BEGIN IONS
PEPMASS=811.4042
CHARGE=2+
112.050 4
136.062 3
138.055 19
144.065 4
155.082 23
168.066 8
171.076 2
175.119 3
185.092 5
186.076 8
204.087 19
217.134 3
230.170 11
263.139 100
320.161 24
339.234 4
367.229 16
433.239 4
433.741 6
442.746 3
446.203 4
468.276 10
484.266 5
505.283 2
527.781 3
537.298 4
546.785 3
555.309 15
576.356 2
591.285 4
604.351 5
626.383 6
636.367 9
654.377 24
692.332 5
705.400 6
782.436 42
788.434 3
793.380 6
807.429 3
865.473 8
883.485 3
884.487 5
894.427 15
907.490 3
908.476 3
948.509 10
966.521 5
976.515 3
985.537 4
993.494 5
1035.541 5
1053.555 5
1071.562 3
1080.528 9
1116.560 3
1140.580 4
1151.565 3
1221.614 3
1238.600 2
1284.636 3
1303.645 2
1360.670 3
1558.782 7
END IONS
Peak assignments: 155.082 [int(GP)], 230.170 [cleaved tag], 263.139 [y2], 320.161 [y3], 339.234 [a1], 367.229 [b1], 446.203 [y5-H2O], 468.276 [b2], 537.298 [b3-H2O], 555.309 [b3], 626.383 [a4], 636.367 [b4-H2O], 654.377 [b4], 782.436 [b5], 865.473 [b6-H2O], 883.485 [b6], 966.521 [b7-H2O], 1053.555 [b8-H2O], 1071.562 [b8], 1140.580 [b9-H2O], 1284.636 [b11-H2O]
Top candidate: (+229.16)-HTSVQTTSSGSGPF (very high, 99%)
Mods: a TMT 6/10/11-plex tag on the N-terminus; Formula: C66[13C]4H109N18[15N]O25; Precursor error: -0.5 ppm; Source protein: Fibronectin (FN1, P02751); Taxon: Homo sapiens; Precursor neutral mass: 1620.794 Da; Cleavage: one end was not made by the enzyme; Stretches of unproven order: T7-S8, S9-S11, P13-F14

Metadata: The sample comes from Homo sapiens. Sample conditions: material: esophageal biopsy; multiplexed: Barrett's esophagus, paired adjacent normal and non-Barrett's control biopsies. Protease for the digest: trypsin. Note that the instrument was Q Exactive HF-X. The peak lists were processed by MaxQuant, which moves fragments of known charge to their 1+ m/z.